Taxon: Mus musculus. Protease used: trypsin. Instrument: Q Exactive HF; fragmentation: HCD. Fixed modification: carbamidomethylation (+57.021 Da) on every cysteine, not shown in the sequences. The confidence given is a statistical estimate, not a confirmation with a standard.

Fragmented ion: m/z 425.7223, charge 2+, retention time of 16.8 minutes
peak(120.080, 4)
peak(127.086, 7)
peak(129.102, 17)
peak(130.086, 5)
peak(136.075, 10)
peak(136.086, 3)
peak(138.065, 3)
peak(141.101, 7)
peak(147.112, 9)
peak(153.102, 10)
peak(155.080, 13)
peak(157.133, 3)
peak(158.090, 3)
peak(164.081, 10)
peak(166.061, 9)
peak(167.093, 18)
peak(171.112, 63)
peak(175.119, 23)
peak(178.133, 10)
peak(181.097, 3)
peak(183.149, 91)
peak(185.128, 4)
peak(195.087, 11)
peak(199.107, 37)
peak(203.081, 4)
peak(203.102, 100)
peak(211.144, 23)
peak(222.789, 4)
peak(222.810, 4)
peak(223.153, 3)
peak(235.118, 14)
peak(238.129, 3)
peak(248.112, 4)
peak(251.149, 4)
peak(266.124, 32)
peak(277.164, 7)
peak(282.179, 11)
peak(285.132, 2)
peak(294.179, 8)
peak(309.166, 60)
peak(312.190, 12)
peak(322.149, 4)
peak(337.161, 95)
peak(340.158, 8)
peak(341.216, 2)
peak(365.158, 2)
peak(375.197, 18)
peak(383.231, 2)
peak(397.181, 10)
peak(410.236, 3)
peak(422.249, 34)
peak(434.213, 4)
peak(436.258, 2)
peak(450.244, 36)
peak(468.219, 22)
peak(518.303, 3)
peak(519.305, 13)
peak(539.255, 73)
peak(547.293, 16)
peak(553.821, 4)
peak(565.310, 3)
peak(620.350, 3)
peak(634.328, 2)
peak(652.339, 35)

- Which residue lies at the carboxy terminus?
  It is serine (S).

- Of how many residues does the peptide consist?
  Residue count: 9.

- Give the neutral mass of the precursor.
  849.430 Da, obtained as 2 × (m/z − 1.00728).

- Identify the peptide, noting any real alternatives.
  {"TPIAAGHPS": 0.99}

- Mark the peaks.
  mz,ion
171.112,a2
181.097,b2-H2O
199.107,b2
203.102,y2
266.124,internal AGH
282.179,internal PIA
294.179,b3-H2O
312.190,b3
322.149,y3-H2O
337.161,internal AAGH
340.158,y3
375.197,y8^2
383.231,b4
397.181,y4
410.236,internal PIAAG
436.258,b5-H2O
468.219,y5
539.255,y6
547.293,internal PIAAGH
634.328,y7-H2O
652.339,y7

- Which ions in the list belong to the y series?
  y2, y3, y4, y5, y6, y7 and y8.